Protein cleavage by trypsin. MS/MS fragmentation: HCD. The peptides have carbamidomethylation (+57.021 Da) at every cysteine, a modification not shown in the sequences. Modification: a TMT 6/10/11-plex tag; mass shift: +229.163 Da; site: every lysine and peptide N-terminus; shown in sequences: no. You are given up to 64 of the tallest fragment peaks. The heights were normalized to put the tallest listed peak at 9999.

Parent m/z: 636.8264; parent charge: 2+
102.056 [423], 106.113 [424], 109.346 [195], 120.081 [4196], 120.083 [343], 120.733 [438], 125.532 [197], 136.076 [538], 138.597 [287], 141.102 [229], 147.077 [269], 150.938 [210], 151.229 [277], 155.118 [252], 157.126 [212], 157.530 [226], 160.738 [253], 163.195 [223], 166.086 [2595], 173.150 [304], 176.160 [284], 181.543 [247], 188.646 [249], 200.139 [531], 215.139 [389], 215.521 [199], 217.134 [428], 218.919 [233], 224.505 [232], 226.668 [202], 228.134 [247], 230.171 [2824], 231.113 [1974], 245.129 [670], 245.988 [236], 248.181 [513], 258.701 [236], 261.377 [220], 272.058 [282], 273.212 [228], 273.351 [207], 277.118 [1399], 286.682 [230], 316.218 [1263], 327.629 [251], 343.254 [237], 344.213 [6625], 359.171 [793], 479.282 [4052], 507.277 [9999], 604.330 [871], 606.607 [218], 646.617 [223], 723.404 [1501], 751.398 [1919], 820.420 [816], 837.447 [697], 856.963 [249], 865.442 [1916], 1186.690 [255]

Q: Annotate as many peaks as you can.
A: 166.086 y1 +F | 344.213 b1 +N | 507.277 b2 +Y | 604.330 b3 +P | 751.398 b4 +F | 865.442 b5 +N | 277.118 y2-H2O | 316.218 a1 | 479.282 a2 | 723.404 a4 | 837.447 a5 | 200.139 internal NI-CO | 217.134 internal PF-CO | 228.134 internal NI | 245.129 internal PF | 359.171 internal PFN | 102.056 immonium E | 120.081 immonium F | 136.076 immonium Y | 230.171 whole tag

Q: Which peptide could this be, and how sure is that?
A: NYPFNIEF
Match probability: 99%
Competing matches: none found

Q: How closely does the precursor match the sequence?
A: Calculation gives m/z 636.8267, hence an error of -0.5 ppm.

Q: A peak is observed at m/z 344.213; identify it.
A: The peak at m/z 344.213 is assigned to b1, which represents the first residue (N), charge 1+.

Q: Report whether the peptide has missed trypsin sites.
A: None were missed.